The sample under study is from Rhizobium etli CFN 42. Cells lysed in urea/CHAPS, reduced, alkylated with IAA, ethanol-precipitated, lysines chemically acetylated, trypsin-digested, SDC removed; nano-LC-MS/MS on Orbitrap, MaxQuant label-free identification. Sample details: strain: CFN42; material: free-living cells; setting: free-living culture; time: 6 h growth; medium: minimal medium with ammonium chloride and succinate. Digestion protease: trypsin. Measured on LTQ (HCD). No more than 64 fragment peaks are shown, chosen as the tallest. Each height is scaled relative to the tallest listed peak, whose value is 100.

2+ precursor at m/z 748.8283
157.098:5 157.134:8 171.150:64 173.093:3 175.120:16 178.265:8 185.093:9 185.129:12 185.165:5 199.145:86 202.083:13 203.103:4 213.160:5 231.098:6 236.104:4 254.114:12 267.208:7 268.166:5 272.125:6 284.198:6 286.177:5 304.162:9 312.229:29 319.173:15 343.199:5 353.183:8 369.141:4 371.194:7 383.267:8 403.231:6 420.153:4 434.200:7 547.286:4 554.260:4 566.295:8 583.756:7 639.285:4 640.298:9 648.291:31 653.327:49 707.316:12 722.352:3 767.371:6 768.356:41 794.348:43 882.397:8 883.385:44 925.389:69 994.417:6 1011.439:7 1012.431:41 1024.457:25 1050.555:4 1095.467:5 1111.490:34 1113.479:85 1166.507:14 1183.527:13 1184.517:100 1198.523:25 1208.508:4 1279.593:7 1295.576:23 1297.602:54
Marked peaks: 175.12 (y1 +R); 319.17 (y3 +SG); 434.20 (y4 +D); 547.29 (y5 +I); 707.32 (y6 +C(cam)); 794.35 (y7 +S); 925.39 (y8 +M); 1024.46 (y9 +V); 1111.49 (y10 +S); 1198.52 (y11 +S); 1295.58 (y12 +P); 648.29 (y12^2); 202.08 (b2 +SN); 639.29 (y12-H2O^2); 369.14 (b4-NH3); 554.26 (b6-H2O); 254.11 (internal PSS-H2O); 272.13 (internal PSS); 371.19 (internal PSSV)
Candidates, best first: {"SNPSSVMSC(cam)IDSGR": "very high, 99%"}
Mods: carbamidomethylation on C9 | Formula: C57H97N19O24S2 | Theoretical neutral mass: 1495.6395 Da | Mass error: +1.7 ppm | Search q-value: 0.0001 | Order taken from the database: S1-N2, S12-G13
Probable second peptide in the scan: VVIATEDNSYVER, charge 2, m/z 747.88; its peaks: 199.15 (b2); 304.16 (y2); 312.23 (b3); 383.27 (b4); 403.23 (y3); 566.30 (y4); 653.33 (y5); 767.37 (y6); 882.40 (y7); 1011.44 (y8); 1183.53 (y10)